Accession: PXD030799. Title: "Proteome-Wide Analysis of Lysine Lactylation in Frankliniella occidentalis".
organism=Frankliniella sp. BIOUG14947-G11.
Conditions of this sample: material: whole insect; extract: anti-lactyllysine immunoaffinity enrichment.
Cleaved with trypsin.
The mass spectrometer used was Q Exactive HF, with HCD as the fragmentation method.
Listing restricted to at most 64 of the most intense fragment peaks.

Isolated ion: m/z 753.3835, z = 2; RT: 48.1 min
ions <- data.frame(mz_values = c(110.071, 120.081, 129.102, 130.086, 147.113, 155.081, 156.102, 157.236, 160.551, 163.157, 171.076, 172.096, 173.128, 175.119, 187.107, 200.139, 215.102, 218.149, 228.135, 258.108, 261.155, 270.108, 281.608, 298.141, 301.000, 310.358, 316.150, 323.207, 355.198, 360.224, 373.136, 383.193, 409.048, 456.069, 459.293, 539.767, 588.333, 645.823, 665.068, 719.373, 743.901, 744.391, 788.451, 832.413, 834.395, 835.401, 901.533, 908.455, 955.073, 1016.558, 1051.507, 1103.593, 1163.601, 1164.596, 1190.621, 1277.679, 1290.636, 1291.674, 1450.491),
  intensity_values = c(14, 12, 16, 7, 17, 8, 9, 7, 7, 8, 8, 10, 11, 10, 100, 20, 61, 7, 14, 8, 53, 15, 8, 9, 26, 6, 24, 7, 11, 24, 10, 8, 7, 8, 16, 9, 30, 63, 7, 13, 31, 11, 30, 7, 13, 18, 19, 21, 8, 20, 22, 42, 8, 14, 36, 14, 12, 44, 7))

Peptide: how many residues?
Peptide length = 13 residues.

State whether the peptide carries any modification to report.
Yes, as follows: lactylation on K8.

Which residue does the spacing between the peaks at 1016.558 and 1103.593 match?
Gap 87.035: serine (S), residue mass 87.032.

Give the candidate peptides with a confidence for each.
DVTSSDLK(lac)EVVNK 0.90

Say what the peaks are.
y1: 147.113
y2: 261.155
y3: 360.224
y4: 459.293
y5: 588.333
y6: 788.451
y7: 901.533
y8: 1016.558
y9: 1103.593
y10: 1190.621
y11: 1291.674
b2: 215.102
b3: 316.150
y1-H2O: 129.102
y1-NH3: 130.086
b3-H2O: 298.141
a2: 187.107

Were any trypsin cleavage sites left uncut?
Zero.

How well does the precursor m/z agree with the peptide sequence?
The m/z should be 753.3883 in theory, so the error is -6.4 ppm.

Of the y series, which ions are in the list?
y1, y2, y3, y4, y5, y6, y7, y8, y9, y10 and y11.

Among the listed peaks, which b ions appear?
b2 and b3.